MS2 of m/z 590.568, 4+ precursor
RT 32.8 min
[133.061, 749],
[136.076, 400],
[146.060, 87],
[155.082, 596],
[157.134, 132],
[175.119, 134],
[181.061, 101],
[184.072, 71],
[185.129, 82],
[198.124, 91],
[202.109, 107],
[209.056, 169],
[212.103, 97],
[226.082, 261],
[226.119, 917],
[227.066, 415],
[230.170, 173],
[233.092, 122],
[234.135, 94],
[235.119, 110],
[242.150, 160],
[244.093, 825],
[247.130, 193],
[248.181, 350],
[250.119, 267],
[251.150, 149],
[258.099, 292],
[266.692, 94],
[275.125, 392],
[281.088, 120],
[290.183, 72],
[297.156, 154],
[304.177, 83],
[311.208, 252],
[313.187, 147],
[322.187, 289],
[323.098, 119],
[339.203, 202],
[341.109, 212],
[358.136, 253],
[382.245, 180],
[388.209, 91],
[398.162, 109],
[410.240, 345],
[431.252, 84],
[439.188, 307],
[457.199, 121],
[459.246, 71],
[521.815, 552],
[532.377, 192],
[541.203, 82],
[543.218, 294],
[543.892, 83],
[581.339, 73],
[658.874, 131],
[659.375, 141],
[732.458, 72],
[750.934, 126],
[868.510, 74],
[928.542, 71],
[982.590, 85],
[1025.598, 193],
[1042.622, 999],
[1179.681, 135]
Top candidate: DQNYPGAIAIHHPNVAEK(tmt)R - high
Modified residues: a TMT 6/10/11-plex tag on K18 | Chemical formula: C101[13C]4H164N31[15N]O30 | Matched intensity: 55% | Residues whose order the peaks leave open: D1-Q2, Y4-P5, G6-I8, A9-I10, P13-V15, A16-E17
Peaks accounted for:
- y7, 1042.622
- int PGA, 226.119
- b2, 244.093
- y7++, 521.815
- b2-NH3, 227.066
- Y immonium, 136.076
- int PGAIA, 410.240
- int AIH, 322.187
- b2-H2O, 226.082
- b3, 358.136
- b3-NH3, 341.109
- int PGAI, 339.203
- y7-NH3, 1025.598
- y2, 532.377
- cleaved tag, 230.170
- int GAI, 242.150
- int GAIA, 313.187
- y9++ isotope, 659.375
- y8, 1179.681
- y1, 175.119
- y9++, 658.874
- y11++, 750.934
- y2++, 266.692
- int IHH, 388.209
- int PNVAEK(tmt), 868.510
- y14+++, 581.339
- y4, 732.458
- y6-NH3, 928.542
- int AIHH, 459.246

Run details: Sample from Mus musculus. Experimental condition: run type: fraction series; material: hippocampus; time: 12 months of age; extract: RIPA-insoluble fraction (8 M urea, 2% SDS); tmt mix: wild type and N40K transgenic; fraction: 34. The peptides result from digestion with trypsin. Precursors were fragmented using HCD; instrument: Q Exactive HF.